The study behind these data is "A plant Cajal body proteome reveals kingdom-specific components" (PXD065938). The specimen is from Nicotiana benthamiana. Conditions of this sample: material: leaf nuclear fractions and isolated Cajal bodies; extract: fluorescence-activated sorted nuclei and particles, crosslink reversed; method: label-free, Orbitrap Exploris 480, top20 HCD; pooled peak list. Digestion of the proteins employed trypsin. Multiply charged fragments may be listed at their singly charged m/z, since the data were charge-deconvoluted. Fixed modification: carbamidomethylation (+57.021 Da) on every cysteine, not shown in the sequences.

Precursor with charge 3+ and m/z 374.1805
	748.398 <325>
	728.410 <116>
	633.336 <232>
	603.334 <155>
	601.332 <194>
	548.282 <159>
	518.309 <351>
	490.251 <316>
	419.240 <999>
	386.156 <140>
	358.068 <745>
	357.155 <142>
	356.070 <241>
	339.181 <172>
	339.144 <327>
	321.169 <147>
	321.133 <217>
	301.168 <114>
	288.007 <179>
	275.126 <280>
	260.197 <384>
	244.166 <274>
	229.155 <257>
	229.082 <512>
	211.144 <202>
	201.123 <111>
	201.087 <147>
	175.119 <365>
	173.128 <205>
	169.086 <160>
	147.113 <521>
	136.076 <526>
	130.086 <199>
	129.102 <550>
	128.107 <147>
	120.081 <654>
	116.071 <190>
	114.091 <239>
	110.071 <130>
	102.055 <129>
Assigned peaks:
102.055 imm. E
110.071 imm. H
120.081 imm. F
129.102 y1-H2O
130.086 y1-NH3
136.076 imm. Y
147.113 y1
260.197 y2
275.126 b2
386.156 b3-H2O
Sequence: HHEYFM[Oxidation]LK 0.35